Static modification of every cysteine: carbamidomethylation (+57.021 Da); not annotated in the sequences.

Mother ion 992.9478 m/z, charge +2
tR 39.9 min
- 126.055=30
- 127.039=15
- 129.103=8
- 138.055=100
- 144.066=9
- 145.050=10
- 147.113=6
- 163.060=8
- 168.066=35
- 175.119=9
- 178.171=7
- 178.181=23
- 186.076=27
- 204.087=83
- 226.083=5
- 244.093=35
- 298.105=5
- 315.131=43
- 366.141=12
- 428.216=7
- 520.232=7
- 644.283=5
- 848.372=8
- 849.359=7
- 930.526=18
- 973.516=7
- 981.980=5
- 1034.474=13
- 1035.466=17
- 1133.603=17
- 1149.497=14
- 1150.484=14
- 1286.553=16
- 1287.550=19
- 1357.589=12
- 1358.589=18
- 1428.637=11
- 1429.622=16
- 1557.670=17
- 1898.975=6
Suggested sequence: NEAIQ[Deamidated]AAHDSVAQEGQCR
P(correct): 0.45
Other possibilities: NEAIQAAHDSVAQ[Deamidated]EGQCR (0.40)
Taxon: Mus musculus
Annotated peaks (best match):
- 126.055=30 (?)
- 127.039=15 (?)
- 129.103=8 (?)
- 138.055=100 (?)
- 144.066=9 (?)
- 145.050=10 (?)
- 147.113=6 (?)
- 163.060=8 (?)
- 168.066=35 (?)
- 175.119=9 (y1)
- 178.171=7 (?)
- 178.181=23 (?)
- 186.076=27 (?)
- 204.087=83 (?)
- 226.083=5 (b2-H2O)
- 244.093=35 (b2)
- 298.105=5 (b3-NH3)
- 315.131=43 (b3)
- 366.141=12 (?)
- 428.216=7 (b4)
- 520.232=7 (y4)
- 644.283=5 (?)
- 848.372=8 (y7)
- 849.359=7 (?)
- 930.526=18 (?)
- 973.516=7 (?)
- 981.980=5 (?)
- 1034.474=13 (y9)
- 1035.466=17 (?)
- 1133.603=17 (?)
- 1149.497=14 (y10)
- 1150.484=14 (?)
- 1286.553=16 (y11)
- 1287.550=19 (y11 13C)
- 1357.589=12 (y12)
- 1358.589=18 (y12 13C)
- 1428.637=11 (y13)
- 1429.622=16 (?)
- 1557.670=17 (y14)
- 1898.975=6 (?)

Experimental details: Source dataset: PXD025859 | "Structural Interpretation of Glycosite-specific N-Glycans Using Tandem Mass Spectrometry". Recorded for this sample: organism: Mus musculus; material: brain; treatment: hexosaminidase. Digestion: trypsin. Fragmentation by HCD; spectra measured on Orbitrap Fusion Lumos.